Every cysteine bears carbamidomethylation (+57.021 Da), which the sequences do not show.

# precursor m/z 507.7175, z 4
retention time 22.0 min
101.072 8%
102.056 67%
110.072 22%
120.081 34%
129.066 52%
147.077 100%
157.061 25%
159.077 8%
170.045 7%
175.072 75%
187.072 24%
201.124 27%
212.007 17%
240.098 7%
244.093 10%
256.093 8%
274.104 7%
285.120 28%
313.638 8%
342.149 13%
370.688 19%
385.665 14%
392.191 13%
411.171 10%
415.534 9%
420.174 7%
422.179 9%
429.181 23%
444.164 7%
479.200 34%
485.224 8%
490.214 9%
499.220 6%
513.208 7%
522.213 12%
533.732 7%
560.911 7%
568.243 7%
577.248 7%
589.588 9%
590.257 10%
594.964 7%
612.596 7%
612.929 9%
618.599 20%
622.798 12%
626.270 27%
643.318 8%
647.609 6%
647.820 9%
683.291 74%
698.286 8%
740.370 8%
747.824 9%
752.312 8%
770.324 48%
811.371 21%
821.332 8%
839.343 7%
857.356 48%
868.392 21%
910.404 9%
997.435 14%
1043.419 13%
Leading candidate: SSSSGQHGSGLGESSGFGHHE
Confidence: 99%
PTMs: none
Calculated monoisotopic mass: 2026.8365 Da
Error: +2.2 ppm
Backbone bonds with an ion: 12 of 20
Protein's organism: Homo sapiens
Observed mass: 2026.841 Da
Order taken from the database: S4-Q6, H7-L11, G12-E13, H20-E21
Peaks accounted for: {"immonium Q": 101.072, "immonium E": 102.056, "immonium H": 110.072, "immonium F": 120.081, "a2": 147.077, "b2-18": 157.061, "GE-28 internal": 159.077, "b2": 175.072, "GE internal": 187.072, "b3-18": 244.093, "GES-18 internal": 256.093, "GES internal": 274.104, "y2": 285.120, "y5^2+": 313.638, "y6^2+": 342.149, "y7^2+": 385.665, "y8-18^2+": 420.174, "y3": 422.179, "y8^2+": 429.181, "y4": 479.200, "y10^2+": 522.213, "b13-18^2+": 577.248, "y18^3+": 589.588, "y19^3+": 618.599, "y5": 626.270, "y20^3+": 647.609, "y6": 683.291, "y15^2+": 747.824, "y7-18": 752.312, "y7": 770.324, "y8-18": 839.343, "y8": 857.356, "y10": 1043.419}

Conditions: Sample origin: Homo sapiens. Conditions of this sample: strain: U2OS; material: cells; method: Q Exactive HF; fraction: F1. Tandem mass spectra were obtained by HCD.